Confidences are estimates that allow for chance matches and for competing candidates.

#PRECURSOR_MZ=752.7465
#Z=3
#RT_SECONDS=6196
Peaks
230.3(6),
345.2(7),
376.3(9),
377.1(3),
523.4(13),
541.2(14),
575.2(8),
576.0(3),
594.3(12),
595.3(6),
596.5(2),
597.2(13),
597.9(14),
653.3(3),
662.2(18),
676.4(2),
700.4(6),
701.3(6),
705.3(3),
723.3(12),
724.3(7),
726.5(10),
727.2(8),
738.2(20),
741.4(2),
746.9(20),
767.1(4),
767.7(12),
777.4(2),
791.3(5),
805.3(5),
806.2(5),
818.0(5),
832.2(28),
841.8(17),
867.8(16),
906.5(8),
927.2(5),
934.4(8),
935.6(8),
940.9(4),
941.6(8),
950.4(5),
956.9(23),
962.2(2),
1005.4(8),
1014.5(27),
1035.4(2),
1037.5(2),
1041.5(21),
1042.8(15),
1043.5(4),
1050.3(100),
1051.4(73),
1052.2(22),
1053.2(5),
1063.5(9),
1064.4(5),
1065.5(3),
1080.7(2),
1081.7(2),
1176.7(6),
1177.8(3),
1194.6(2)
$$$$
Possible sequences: {"(tmt)-DTETEEEIK(tmt)EAFK(tmt)": "99%"}
Mods: a TMT 6/10/11-plex tag on the N-terminus, a TMT 6/10/11-plex tag on K9 and a TMT 6/10/11-plex tag on K13
Mass error: +1.6 ppm
Share of listed intensity explained: 41%
Cleavages seen: 11 of 12
Source protein: Calmodulin-related protein (PAPYR_3630, A0ABQ8UM40)
Protein positions: 1468-1480
Neutral mass: 2255.218 Da
Interpreted peaks: 345.2: b1, 376.3: y1, 377.1: y1 iso1, 523.4: y2 or b7-H2O++, 541.2: y5++, 575.2: b3, 594.3: y3, 595.3: y3 iso1, 597.2: y6++, 662.2: y7++, 676.4: b4, 723.3: y4, 724.3: y4 iso1, 726.5: y8++, 746.9: p-H2O+++, 767.7: b9++, 777.4: a5, 805.3: b5, 832.2: b10++, 841.8: y10++, 867.8: b11++, 906.5: y11++ or a6, 934.4: b6, 940.9: b12++, 956.9: y12++, 1063.5: b7, 1064.4: b7 iso1, 1080.7: y5

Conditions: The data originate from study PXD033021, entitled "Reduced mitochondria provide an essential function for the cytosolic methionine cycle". The sample derives from Paratrimastix pyriformis. Recorded for this sample: material: cells; tmt channels: differential centrifugation subcellular fractions (LOPIT). Peptides were generated by digestion with trypsin. Instrument: Orbitrap Fusion, CID. Fragment m/z values are accurate only to about 0.5.